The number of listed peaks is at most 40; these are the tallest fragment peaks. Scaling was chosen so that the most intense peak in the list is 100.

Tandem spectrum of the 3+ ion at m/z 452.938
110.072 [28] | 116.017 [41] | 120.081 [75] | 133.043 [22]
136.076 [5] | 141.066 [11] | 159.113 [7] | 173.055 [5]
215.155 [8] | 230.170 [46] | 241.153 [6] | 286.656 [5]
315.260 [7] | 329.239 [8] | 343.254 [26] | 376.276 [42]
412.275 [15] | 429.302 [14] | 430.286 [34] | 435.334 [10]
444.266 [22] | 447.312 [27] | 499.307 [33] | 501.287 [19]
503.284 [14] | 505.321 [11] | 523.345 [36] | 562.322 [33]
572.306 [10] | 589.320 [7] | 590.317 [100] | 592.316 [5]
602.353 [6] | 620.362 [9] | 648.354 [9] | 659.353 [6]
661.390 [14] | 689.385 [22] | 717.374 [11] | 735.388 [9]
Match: [TMT6plex]-VN[Deamidated]GFSVFK[TMT6plex], probability 0.99
Modifications: a TMT 6/10/11-plex tag on the N-terminus, deamidation on N2 and a TMT 6/10/11-plex tag on K8
Intensity explained: 35%
Source protein: Complement component 4 binding protein alpha (LOC100855476, A0A8C0YYV5)
Location: 448-455
Taxon: Canis lupus
Residues whose order the peaks leave open: none
Annotated peaks: 376.276 = y1; 523.345 = y2; 329.239 = b1; 444.266 = b2; 501.287 = b3; 648.354 = b4; 735.388 = b5; 717.374 = b5-H2O; 620.362 = a4; 120.081 = immonium F; 230.170 = cleaved tag

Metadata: In terms of species, the sample is from Canis lupus familiaris. The sample: material: blood plasma. Proteins were subjected to digestion with trypsin. The measurements were made on Q Exactive Plus.